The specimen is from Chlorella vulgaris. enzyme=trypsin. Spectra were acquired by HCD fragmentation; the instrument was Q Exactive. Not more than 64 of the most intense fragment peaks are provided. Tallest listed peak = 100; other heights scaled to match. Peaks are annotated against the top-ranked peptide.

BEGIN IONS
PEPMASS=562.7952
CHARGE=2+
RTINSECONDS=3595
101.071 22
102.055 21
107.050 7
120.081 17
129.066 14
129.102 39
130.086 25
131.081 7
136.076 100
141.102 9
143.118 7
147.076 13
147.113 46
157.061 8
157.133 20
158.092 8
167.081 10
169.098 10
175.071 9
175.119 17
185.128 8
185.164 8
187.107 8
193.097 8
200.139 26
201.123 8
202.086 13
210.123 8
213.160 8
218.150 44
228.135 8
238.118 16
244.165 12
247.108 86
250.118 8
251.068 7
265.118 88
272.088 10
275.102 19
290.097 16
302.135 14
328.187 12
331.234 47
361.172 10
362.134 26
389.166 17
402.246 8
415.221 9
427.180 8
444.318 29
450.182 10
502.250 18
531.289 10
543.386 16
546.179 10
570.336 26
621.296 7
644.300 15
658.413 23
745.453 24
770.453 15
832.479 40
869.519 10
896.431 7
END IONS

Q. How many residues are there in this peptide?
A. 10 residues long.

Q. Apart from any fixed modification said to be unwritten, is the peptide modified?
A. No, nothing to report.

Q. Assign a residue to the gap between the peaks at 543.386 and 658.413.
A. The two peaks differ by 115.027; this matches aspartate (D), residue mass 115.027.

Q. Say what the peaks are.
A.
147.113 y1
218.150 y2
331.234 y3
444.318 y4
543.386 y5
658.413 y6
832.479 y8
129.102 y1-H2O
130.086 y1-NH3
200.139 y2-H2O
201.123 y2-NH3
275.102 b2-H2O
362.134 b3-H2O
102.055 a1
265.118 a2
147.076 int SS-CO
157.061 int SS-H2O
157.133 int LA-CO
175.071 int SS
185.128 int LA
185.164 int VI-CO
213.160 int VI
272.088 int SSD-H2O
290.097 int SSD
302.135 int SDV
328.187 int DVI
389.166 int SSDV
415.221 int SDVI
136.076 Imm-Y

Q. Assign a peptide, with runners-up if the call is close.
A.
1. EYSSDVILAK, very strong, 99%

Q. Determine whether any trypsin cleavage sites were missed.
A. None were missed.